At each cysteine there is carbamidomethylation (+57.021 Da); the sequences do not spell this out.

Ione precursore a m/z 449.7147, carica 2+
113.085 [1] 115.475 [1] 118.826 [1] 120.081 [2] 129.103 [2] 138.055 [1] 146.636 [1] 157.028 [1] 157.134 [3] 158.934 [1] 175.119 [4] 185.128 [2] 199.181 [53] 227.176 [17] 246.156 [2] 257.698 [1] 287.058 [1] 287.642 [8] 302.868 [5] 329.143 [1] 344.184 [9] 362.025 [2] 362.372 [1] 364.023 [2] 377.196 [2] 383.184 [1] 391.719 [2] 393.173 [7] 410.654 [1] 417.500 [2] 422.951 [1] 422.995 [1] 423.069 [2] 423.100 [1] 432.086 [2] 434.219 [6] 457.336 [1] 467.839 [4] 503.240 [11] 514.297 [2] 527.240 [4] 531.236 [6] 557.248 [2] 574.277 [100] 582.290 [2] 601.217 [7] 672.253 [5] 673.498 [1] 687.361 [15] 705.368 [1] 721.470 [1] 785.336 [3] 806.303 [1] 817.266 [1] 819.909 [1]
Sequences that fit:
#1 LLGAS[Phospho]MAR (likely)
#2 LLAGS[Phospho]MAR (unlikely)
The order of two neighbouring residues is in doubt.
Precursor neutral mass: 897.415 Da
Peak identities (first sequence): 175.119 [y1] | 199.181 [a2] | 227.176 [b2] | 246.156 [y2] | 287.642 [y6-H3PO4^2] | 344.184 [y7-H3PO4^2] | 377.196 [y3] | 393.173 [y7^2] | 574.277 [y6-H3PO4] | 672.253 [y6] | 687.361 [y7-H3PO4] | 785.336 [y7]

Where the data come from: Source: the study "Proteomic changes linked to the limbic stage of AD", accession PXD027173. Sample origin: Homo sapiens. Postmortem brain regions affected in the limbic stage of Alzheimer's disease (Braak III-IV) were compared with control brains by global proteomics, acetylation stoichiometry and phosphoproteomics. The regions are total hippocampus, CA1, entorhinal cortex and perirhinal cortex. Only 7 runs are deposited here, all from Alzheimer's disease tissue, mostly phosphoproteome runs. Recorded for this sample: material: brain tissue, entorhinal cortex; clinical group: Alzheimer's disease (Braak stage III-IV); extract: Fe(III)-IMAC phosphopeptide enrichment. The protein sample was treated with trypsin for digestion. Fragment spectra were generated by HCD and measured on Q Exactive HF.